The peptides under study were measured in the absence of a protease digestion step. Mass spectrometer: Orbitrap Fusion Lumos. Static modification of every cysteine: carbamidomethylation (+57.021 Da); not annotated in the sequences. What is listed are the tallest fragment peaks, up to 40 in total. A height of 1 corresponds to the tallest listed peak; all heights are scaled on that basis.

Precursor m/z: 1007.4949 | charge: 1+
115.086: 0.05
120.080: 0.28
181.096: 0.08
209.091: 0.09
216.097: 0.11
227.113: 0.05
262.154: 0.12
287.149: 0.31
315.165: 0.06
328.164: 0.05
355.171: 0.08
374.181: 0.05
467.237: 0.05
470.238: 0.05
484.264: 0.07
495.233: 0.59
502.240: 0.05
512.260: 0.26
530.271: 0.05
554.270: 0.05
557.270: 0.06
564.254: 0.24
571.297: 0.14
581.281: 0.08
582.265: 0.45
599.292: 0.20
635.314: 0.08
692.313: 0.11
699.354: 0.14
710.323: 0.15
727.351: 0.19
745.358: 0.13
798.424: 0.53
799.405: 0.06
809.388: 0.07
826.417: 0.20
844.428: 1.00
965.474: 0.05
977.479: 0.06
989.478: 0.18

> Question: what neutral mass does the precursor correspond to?
Taking the proton mass 1.00728 off the m/z and then multiplying by 1 gives 1006.488 Da.

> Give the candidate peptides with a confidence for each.
[Gln->pyro-Glu]-QPFRSQVY (near certain)

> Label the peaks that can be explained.
immonium F = 120.080 | a2 = 181.096 | b2 = 209.091 | int SQ = 216.097 | int SQV = 315.165 | a3 = 328.164 | a4 = 484.264 | b4-NH3 = 495.233 | b4 = 512.260 | a5 = 571.297 | b5-H2O = 581.281 | b5-NH3 = 582.265 | b5 = 599.292 | y5-NH3 = 635.314 | a6 = 699.354 | b6-NH3 = 710.323 | b6 = 727.351 | a7 = 798.424 | y6 = 799.405 | b7-NH3 = 809.388 | b7 = 826.417 | p-H2O = 989.478